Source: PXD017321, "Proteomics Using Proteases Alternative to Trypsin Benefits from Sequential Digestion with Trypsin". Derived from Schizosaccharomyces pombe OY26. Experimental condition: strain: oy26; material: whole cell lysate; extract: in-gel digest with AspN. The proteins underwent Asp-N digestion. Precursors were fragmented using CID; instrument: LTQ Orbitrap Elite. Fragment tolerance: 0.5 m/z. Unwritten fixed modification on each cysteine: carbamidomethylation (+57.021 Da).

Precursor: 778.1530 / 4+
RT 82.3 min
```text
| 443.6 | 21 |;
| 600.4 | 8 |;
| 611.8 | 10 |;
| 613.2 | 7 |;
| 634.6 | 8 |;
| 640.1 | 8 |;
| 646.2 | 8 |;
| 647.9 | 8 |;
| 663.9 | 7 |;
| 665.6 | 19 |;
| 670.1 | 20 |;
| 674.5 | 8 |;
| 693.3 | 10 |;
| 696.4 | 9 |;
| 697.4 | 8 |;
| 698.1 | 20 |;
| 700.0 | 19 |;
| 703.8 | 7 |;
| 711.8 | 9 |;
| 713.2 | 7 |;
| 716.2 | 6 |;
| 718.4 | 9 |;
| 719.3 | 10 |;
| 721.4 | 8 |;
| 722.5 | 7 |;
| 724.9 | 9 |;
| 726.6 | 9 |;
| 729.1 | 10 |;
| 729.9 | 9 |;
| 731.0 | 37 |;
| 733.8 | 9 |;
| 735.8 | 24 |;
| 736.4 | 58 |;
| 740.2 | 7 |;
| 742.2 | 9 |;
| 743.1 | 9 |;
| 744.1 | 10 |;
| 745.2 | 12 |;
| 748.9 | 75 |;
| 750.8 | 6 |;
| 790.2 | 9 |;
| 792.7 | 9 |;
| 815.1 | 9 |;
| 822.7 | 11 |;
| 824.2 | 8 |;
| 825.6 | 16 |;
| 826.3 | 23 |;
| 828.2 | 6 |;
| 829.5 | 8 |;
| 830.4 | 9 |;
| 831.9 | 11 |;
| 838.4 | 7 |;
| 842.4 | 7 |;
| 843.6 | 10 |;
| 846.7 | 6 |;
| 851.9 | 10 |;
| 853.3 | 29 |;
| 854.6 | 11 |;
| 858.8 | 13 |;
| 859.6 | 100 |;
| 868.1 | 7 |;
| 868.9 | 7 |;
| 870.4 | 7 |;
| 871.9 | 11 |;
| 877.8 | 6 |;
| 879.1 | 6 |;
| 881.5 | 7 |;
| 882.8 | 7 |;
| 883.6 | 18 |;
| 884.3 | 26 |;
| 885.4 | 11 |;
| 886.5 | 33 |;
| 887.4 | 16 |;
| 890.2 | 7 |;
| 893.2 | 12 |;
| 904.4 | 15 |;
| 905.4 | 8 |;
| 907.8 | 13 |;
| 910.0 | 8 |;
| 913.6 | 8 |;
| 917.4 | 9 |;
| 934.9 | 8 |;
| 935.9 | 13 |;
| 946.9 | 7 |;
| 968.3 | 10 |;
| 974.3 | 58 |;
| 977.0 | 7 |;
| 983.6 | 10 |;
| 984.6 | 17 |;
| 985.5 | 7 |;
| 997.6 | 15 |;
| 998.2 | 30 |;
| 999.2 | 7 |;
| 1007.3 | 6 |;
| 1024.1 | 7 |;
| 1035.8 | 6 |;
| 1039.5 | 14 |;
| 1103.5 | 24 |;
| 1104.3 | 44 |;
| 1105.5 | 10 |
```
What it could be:
  DAELAKTPSAPAAALKKAAEAAEPATVTEDAT, probability 0.99
Modifications: none | Molecular formula: C133H221N35O50 | Error: +0.1 ppm | From protein: Eukaryotic peptide chain release factor GTP-binding subunit (sup35, O74718) | Location: 188-219 | Species: Schizosaccharomyces pombe | Precursor neutral mass: 3108.583 Da | Order not fixed by the main ion series: D1-P8, A10-L15, K16-A18, A19-A21, A22-E23, P24-A25, T26-T32
Peak labels: {"736.4": "y7", "826.3": "b8", "851.9": "y17²⁺", "868.1": "b18²⁺", "904.4": "y9", "905.4": "y9 isotope", "913.6": "b9", "1103.5": "b23²⁺", "1104.3": "y11", "1105.5": "y11 isotope"}